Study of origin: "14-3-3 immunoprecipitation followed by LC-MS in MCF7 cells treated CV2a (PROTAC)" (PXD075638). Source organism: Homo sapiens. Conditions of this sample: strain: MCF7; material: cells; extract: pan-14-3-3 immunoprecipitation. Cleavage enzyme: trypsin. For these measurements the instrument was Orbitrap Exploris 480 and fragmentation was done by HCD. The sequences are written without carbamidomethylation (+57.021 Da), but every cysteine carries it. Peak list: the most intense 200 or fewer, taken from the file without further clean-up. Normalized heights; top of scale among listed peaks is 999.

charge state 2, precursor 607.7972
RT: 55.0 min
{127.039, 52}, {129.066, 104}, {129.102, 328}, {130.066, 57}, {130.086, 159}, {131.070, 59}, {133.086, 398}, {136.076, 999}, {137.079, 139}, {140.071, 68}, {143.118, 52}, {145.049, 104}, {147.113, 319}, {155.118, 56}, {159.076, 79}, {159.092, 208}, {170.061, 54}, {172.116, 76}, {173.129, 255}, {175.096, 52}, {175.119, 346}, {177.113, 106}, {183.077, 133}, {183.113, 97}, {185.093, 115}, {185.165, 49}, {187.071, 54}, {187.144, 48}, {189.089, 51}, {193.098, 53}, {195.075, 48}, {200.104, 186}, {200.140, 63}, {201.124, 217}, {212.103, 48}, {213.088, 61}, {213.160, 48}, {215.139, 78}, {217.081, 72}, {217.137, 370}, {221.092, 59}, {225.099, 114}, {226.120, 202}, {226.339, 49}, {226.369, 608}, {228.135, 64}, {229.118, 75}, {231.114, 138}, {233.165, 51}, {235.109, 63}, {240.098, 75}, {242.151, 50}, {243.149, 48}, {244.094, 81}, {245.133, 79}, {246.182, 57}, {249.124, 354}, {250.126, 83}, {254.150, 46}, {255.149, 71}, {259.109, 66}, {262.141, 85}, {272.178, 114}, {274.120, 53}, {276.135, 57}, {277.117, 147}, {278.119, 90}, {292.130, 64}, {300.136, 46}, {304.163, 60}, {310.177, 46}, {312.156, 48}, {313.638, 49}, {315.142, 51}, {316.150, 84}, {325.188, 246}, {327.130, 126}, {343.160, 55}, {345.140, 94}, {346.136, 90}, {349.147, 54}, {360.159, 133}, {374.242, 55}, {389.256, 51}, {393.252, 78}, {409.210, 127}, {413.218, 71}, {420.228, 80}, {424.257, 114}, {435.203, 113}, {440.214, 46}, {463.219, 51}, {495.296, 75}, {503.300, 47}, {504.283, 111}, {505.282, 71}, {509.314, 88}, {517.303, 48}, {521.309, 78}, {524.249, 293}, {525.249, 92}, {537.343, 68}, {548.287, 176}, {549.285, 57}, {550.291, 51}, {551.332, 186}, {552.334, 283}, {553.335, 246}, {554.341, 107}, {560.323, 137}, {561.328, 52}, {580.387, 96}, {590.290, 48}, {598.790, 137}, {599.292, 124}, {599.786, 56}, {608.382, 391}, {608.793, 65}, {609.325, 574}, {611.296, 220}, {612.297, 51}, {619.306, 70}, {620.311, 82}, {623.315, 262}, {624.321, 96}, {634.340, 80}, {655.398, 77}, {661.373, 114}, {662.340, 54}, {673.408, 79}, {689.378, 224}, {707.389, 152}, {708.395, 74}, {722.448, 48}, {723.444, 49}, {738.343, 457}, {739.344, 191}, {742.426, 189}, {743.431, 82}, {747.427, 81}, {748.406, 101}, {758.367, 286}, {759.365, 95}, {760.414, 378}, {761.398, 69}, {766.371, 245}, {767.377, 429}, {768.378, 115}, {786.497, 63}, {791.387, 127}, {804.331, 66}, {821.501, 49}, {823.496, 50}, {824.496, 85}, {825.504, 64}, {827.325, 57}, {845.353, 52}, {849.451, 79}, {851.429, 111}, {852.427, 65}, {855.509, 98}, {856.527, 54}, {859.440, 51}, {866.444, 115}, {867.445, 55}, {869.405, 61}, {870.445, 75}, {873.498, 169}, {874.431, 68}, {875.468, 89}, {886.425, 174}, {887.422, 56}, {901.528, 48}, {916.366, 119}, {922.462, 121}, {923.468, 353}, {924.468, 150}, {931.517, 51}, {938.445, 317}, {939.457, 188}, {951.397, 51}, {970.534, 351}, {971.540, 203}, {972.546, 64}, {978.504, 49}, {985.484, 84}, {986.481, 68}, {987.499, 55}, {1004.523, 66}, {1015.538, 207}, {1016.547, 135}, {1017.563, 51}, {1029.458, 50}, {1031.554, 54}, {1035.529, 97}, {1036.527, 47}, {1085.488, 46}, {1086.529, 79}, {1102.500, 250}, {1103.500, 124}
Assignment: QTDYWQFVK - 0.99
Modifications: none
Formula: C58H79N13O16
Calculated monoisotopic mass: 1213.5768 Da
Bond coverage: 8 of 8
Protein's organism: Homo sapiens
Observed mass: 1213.580 Da
Marked peaks: 129.102 = y1-H2O; 130.086 = y1-NH3; 136.076 = imm Y; 137.079 = imm Y 13C; 147.113 = y1; 159.092 = imm W; 212.103 = b2-H2O; 213.088 = b2-NH3; 246.182 = y2; 327.130 = b3-H2O; 345.140 = b3; 393.252 = y3; 503.300 = y4-H2O; 504.283 = y4-NH3; 505.282 = y4-NH3 13C; 521.309 = y4; 598.790 = parent-H2O²⁺; 599.292 = parent-H2O²⁺ 13C; 707.389 = y5; 708.395 = y5 13C; 804.331 = b6-H2O; 870.445 = y6; 951.397 = b7-H2O; 985.484 = y7; 986.481 = y7 13C; 1086.529 = y8
Probably co-isolated: AGYGVFDDITR (2+, m/z 607.30): 129.066 = b2; 175.119 = y1; 292.130 = b3; 619.306 = y5; 766.371 = y6; 922.462 = y8